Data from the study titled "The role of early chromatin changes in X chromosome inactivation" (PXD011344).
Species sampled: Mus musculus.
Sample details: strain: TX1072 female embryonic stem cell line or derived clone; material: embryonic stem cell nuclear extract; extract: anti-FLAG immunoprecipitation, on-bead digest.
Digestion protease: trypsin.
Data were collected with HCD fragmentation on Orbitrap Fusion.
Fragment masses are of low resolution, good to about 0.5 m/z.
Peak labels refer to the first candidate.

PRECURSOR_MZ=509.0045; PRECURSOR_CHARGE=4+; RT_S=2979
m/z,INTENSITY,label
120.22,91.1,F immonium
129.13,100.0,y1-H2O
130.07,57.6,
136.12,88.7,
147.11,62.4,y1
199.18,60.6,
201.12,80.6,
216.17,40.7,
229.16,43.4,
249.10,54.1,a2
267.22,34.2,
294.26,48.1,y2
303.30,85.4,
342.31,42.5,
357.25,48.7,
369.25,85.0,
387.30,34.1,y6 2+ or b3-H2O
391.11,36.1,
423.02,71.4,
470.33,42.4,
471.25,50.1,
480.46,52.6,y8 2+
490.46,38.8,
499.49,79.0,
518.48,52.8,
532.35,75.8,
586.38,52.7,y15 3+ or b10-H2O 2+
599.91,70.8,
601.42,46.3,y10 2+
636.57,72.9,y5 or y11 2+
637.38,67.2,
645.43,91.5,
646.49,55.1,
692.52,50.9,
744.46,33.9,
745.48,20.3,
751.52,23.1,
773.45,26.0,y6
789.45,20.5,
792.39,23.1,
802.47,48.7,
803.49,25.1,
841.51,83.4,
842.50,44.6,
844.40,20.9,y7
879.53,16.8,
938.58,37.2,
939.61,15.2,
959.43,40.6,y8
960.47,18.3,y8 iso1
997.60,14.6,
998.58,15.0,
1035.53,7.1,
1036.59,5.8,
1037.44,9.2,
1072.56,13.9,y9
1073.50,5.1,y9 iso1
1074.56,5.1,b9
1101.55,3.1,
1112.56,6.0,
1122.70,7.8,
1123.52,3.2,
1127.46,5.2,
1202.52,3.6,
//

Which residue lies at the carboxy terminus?
Lysine, written K.

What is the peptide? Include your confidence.
FEKDIQAEIDAHNDIFK
Probability correct: 0.99